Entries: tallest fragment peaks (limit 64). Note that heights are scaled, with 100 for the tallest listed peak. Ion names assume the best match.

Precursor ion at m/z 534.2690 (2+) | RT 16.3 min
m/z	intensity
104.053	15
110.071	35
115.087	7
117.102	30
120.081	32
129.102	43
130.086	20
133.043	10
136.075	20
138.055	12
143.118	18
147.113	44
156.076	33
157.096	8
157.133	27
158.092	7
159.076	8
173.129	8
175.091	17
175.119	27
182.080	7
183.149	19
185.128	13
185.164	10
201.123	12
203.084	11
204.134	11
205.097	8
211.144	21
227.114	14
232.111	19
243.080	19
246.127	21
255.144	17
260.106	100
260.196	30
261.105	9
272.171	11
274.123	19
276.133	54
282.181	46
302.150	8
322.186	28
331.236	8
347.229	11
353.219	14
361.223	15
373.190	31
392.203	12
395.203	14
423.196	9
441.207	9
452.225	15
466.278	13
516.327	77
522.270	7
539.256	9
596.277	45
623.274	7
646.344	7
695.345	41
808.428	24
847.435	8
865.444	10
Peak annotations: 156.076 is y1 +H, 227.114 is y2 +A, 395.203 is y4 +PA, 452.225 is y5 +G, 539.256 is y6 +S, 596.277 is y7 +G, 695.345 is y8 +V, 808.428 is y9 +I, 260.106 is b2 +VC[Carbamidomethyl], 373.190 is b3 +I, 232.111 is a2, 110.071 is imm(H), 133.043 is imm(C(cam))
Putative peptide: VC[Carbamidomethyl]IVGSGPAAH - 0.99
PTMs: carbamidomethylation on C2 | Molecular formula: C45H74N14O14S | Precursor error: +0.5 ppm | Share of listed intensity explained: 30% | Residues whose order the peaks leave open: V1-C2, P8-A9

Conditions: The analysed material came from Arabidopsis thaliana. Recorded for this sample: material: anthers; time: flower stage 12-15; genotype: wild type; extract: anti-FLAG immunoprecipitation. Peptides were produced with trypsin as the protease. Spectra were acquired by HCD fragmentation; the instrument was LTQ.